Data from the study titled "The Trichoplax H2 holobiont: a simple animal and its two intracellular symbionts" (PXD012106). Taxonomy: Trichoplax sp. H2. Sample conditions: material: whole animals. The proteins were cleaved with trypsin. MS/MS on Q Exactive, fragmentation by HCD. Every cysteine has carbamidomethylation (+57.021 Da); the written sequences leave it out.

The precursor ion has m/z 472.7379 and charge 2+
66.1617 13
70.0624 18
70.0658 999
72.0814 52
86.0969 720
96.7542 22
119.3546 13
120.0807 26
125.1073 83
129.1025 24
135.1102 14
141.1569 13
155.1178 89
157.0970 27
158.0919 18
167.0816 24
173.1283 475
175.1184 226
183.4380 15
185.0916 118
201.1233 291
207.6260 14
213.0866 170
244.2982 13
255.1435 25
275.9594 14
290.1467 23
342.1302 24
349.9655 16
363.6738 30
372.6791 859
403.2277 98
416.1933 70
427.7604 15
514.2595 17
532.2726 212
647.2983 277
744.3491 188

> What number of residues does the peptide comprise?
Its length is 8 residues.

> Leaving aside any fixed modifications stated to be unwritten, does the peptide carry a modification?
No, nothing to report.

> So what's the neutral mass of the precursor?
From (m/z − 1.00728) × 2 we get 943.461 Da.

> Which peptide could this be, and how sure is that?
LSPDEIDR
Probability correct: 99%

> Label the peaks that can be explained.
70.0658: immonium P | 372.6791: y6++ | 86.0969: immonium L/I | 173.1283: a2 | 201.1233: b2 | 647.2983: y5 | 175.1184: y1 | 532.2726: y4 | 744.3491: y6 | 213.0866: int. PD | 185.0916: int. SP | 403.2277: y3 | 416.1933: y7++ | 363.6738: y6-H2O++ | 157.0970: int. SP-CO | 342.1302: int. PDE | 167.0816: int. SP-H2O | 290.1467: y2 | 158.0919: y1-NH3 | 514.2595: y4-H2O